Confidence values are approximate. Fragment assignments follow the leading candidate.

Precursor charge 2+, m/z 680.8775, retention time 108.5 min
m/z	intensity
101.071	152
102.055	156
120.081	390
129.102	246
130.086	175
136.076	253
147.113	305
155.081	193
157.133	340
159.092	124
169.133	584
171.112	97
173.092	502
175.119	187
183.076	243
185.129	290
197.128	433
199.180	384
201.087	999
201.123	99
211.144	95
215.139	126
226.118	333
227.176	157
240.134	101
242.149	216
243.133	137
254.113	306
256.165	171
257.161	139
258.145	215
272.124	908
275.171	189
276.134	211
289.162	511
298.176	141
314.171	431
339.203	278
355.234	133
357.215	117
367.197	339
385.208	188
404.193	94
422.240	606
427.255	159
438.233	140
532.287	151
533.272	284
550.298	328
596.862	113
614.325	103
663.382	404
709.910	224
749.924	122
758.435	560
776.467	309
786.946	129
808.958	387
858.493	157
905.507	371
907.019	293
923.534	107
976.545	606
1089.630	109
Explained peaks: 147.113 -> y1; 275.171 -> y2; 422.240 -> y3; 550.298 -> y4; 663.382 -> y5; 776.467 -> y6; 905.507 -> y7; 976.545 -> y8; 1089.630 -> y9; 201.087 -> b2; 272.124 -> b3; 385.208 -> b4; 129.102 -> y1-H2O; 130.086 -> y1-NH3; 257.161 -> y2-H2O; 258.145 -> y2-NH3; 532.287 -> y4-H2O; 533.272 -> y4-NH3; 183.076 -> b2-H2O; 254.113 -> b3-H2O; 367.197 -> b4-H2O; 438.233 -> b5-H2O; 102.055 -> a1; 173.092 -> a2; 357.215 -> a4; 157.133 -> int(AL-CO); 185.129 -> int(AL); 199.180 -> int(LL-CO); 215.139 -> int(EL-CO); 227.176 -> int(LL); 242.149 -> int(LQ); 243.133 -> int(EL); 256.165 -> int(AAL); 276.134 -> int(QF); 314.171 -> int(LAE); 355.234 -> int(LLQ); 404.193 -> int(QFQ); 427.255 -> int(LAEL); 101.071 -> imm Q; 120.081 -> imm F
Rank 1: EAALAELLQFQK, probability 99%
PTMs: none
Theoretical neutral mass: 1359.7398 Da
Mass error: +0.5 ppm
Bond coverage: 10 of 11
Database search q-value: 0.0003
Order taken from the database: E1-A2

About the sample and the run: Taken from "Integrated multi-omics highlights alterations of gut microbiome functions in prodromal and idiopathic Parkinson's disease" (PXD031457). Recorded for this sample: organism: human gut metagenome; material: feces. The enzyme used for digestion was trypsin. Acquisition instrument: Q Exactive HF.